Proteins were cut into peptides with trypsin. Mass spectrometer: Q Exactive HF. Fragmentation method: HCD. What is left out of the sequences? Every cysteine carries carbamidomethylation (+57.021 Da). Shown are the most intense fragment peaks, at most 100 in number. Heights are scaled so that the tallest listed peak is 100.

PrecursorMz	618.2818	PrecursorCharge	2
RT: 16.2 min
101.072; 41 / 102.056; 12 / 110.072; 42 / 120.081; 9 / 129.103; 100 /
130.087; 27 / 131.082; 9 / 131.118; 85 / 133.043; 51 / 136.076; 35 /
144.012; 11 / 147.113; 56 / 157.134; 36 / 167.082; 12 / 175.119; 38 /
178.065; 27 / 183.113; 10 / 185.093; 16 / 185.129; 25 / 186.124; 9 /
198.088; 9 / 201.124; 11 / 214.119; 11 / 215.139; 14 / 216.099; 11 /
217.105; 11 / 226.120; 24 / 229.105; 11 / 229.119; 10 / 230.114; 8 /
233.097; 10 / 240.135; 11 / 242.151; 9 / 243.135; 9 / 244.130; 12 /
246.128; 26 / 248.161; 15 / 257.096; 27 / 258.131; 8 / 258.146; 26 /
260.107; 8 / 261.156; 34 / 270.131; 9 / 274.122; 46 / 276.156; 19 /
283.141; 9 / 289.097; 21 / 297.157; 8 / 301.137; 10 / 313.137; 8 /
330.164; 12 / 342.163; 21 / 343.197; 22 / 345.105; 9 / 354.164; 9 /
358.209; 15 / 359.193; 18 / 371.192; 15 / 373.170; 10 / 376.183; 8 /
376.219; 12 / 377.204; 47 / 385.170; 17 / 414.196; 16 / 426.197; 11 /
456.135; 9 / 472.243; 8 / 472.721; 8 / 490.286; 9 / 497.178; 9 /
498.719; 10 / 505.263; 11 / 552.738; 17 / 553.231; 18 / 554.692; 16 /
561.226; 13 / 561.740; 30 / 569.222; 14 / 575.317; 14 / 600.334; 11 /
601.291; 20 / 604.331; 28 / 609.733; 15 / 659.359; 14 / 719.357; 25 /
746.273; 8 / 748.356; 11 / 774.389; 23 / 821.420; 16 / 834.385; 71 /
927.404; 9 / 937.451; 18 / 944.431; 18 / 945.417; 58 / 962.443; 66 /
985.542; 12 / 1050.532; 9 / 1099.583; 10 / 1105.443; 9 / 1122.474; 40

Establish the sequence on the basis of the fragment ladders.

The 2+ precursor at m/z 618.2818 corresponds to a neutral mass of 1234.549 Da.

y ions read from the C-terminal end; the starting point is water plus a proton (19.018):
y1 147.113: +128.095 = K
y2 276.156: +129.043 = E
y3 377.204: +101.048 = T
y4 490.286: +113.082 = L/I
y5 604.331: +114.045 = N
y6 719.357: +115.026 = D
y7 834.385: +115.028 = D
y8 962.443: +128.058 = Q
y9 1122.474: +160.031 = C(+57.02)
Going from the last y ion to the whole peptide (MH+): 113.08 = L/I

In the b series, reading runs from the N-terminus and begins at a proton (1.007):
b2 274.122: +273.115 = a gap (could be C(+57.02) + L/I, or S + W, in either order)
b ion 746.273: +472.151 = a gap that this step does not resolve

The match is ICQDDNLTEK (calculated mass 1234.550 Da). The mass differences alone cannot distinguish L from I.

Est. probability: 99%
Fragment ions:
- y1, 147.113
- y2, 276.156
- y3, 377.204
- y4, 490.286
- y5, 604.331
- y6, 719.357
- y7, 834.385
- y8, 962.443
- y9, 1122.474
- y9²⁺, 561.740
- b2, 274.122
- b6, 746.273
- y1-H2O, 129.103
- y1-NH3, 130.087
- y2-H2O, 258.146
- y3-H2O, 359.193
- y8-H2O, 944.431
- y8-NH3, 945.417
- y8-H2O²⁺, 472.721
- y9-NH3, 1105.443
- y9-H2O²⁺, 552.738
- y9-NH3²⁺, 553.231
- a2, 246.128
- internal DDN, 345.105
- Q immonium, 101.072
- E immonium, 102.056
- C(cam) immonium, 133.043